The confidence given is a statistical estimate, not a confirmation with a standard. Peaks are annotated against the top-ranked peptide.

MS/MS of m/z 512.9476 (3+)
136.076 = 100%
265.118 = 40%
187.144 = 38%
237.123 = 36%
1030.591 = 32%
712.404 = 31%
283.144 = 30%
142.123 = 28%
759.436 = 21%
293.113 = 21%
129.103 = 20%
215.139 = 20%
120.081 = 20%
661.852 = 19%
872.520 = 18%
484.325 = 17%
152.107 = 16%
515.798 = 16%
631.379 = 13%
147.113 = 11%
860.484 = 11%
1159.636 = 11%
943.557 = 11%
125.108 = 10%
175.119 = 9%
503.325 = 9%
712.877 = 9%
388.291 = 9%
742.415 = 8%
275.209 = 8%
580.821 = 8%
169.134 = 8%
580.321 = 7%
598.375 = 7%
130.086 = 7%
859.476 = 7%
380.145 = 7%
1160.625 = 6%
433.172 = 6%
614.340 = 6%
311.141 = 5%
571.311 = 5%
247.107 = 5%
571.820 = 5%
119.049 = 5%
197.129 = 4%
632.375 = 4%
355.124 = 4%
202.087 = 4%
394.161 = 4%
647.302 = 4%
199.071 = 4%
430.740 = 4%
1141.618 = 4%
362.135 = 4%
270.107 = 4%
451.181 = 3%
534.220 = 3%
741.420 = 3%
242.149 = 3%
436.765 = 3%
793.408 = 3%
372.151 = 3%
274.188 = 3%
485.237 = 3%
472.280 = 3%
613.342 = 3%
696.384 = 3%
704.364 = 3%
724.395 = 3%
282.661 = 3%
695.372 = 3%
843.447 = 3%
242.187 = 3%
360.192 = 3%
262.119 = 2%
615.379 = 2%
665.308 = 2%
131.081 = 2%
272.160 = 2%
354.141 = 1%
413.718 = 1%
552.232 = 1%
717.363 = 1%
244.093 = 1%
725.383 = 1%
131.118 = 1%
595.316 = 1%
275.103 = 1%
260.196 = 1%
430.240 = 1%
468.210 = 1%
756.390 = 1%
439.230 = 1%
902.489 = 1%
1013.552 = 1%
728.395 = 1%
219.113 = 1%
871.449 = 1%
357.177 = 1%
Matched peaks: y(1) at 147.113, y(2) at 275.209, y(3) at 388.291, y(4) at 503.325, y(5) at 631.379, y(6) at 759.436, y(7) at 872.520, y(7)++ at 436.765, y(8) at 943.557, y(8)++ at 472.280, y(9) at 1030.591, y(9)++ at 515.798, y(10) at 1159.636, y(10)++ at 580.321, y(11)++ at 661.852, b(2) at 215.139, y(1)-H2O at 129.103, y(1)-NH3 at 130.086, y(6)-H2O at 741.420, y(6)-NH3 at 742.415, y(10)-H2O at 1141.618, y(10)-H2O++ at 571.311, b(2)-H2O at 197.129, b(3)-H2O at 360.192, b(6)-H2O at 647.302, a(2) at 187.144, int. TY-CO at 237.123, int. LQ at 242.149, int. LK at 242.187, int. QD at 244.093, int. TY-H2O at 247.107, int. TY at 265.118, int. SAL at 272.160, int. YE-H2O at 275.103, int. YE at 293.113, int. QDL at 357.177, int. YES-H2O at 362.135, int. QQD at 372.151, int. YES at 380.145, int. TYE at 394.161, int. YESA at 451.181, int. LQQD at 485.237, Y immonium at 136.076, y(10)++ M+1 at 580.821
Peptide: LTYESALQQDLKK (confidence 0.99)
Modified residues: none
Chemical formula: C68H113N17O23
Precursor mass error: +0.9 ppm
Share of listed intensity explained: 63%
Bond coverage: 11 of 12
Precursor neutral mass: 1535.821 Da
Residues the ladder does not order: L1-T2

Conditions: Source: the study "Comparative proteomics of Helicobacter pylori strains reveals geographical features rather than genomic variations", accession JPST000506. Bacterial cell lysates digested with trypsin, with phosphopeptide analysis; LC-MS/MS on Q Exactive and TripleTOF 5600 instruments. Sample conditions: organism: Helicobacter pylori. enzyme=trypsin.